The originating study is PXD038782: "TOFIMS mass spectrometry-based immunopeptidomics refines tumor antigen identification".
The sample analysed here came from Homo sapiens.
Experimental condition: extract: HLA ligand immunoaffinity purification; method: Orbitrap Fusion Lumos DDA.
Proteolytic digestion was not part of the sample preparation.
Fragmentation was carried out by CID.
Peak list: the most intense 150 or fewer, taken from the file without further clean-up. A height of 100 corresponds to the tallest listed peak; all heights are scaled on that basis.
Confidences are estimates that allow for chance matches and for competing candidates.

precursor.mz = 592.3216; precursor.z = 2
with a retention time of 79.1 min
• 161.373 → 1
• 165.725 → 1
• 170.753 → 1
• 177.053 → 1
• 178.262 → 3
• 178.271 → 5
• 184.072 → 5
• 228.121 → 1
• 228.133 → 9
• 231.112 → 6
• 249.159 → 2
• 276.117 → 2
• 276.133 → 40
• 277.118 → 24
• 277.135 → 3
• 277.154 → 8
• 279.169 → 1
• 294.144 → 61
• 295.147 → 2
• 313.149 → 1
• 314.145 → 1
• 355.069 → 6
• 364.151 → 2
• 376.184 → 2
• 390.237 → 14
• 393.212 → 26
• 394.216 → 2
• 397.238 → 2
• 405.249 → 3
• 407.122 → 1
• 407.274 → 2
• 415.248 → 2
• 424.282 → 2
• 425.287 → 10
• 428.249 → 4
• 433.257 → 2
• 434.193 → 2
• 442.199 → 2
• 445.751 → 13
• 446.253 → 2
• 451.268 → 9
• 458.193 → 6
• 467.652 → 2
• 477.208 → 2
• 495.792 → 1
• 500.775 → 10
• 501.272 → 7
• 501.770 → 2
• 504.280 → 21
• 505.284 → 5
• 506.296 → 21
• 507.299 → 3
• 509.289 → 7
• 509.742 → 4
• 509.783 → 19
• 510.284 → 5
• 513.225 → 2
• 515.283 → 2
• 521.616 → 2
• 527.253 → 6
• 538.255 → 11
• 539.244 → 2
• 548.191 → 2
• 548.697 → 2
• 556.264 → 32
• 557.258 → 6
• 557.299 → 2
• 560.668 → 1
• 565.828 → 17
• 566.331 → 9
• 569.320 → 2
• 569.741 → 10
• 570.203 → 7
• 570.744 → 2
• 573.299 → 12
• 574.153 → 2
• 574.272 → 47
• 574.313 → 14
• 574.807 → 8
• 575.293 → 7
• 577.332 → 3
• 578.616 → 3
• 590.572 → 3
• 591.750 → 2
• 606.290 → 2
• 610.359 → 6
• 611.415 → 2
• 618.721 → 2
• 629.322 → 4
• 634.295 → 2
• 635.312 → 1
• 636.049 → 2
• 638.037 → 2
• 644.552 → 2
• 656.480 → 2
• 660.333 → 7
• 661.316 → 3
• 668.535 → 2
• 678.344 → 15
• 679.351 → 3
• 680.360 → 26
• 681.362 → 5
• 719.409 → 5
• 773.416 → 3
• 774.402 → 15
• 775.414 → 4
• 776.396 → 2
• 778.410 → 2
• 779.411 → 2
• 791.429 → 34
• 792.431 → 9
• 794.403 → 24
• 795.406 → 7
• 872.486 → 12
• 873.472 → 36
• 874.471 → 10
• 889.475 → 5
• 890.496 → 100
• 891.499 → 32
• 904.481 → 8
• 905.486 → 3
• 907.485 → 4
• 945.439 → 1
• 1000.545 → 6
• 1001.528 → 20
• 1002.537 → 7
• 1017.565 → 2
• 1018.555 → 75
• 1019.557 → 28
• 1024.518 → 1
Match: IYLNSSLVQF 99%
Mods: none
Molecular formula: C56H86N12O16
Monoisotopic mass: 1182.6285 Da
Matched intensity: 64%
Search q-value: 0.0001
Protein: Phosphatidylinositol 4-phosphate 3-kinase C2 domain-containing subunit alpha (PIK3C2A, O00443)
Position in protein: 986-995
Protein's organism: Homo sapiens
Precursor neutral mass: 1182.629 Da
Order not fixed by the main ion series: I1-Y2
Annotation:
- 228.13: int LN
- 249.16: a2
- 276.13: y2-H2O
- 277.12: y2-NH3
- 277.14: y2-H2O M+1
- 277.15: b2
- 294.14: y2
- 295.15: y2 M+1
- 376.18: y3-NH3
- 390.24: b3
- 393.21: y3
- 394.22: y3 M+1
- 428.25: int SLVQ
- 504.28: b4
- 505.28: b4 M+1
- 506.30: y4
- 507.30: y4 M+1
- 573.30: b5-H2O
- 660.33: b6-H2O
- 661.32: b6-NH3
- 678.34: b6
- 679.35: b6 M+1
- 680.36: y6
- 681.36: y6 M+1
- 773.42: b7-H2O
- 774.40: b7-NH3
- 776.40: y7-H2O
- 791.43: b7
- 792.43: b7 M+1
- 794.40: y7
- 795.41: y7 M+1
- 872.49: b8-H2O
- 873.47: b8-NH3
- 874.47: b8-NH3 M+1
- 889.48: y8-H2O
- 890.50: b8
- 891.50: b8 M+1
- 907.49: y8
- 1000.55: b9-H2O
- 1001.53: b9-NH3
- 1002.54: b9-NH3 M+1
- 1018.56: b9
- 1019.56: b9 M+1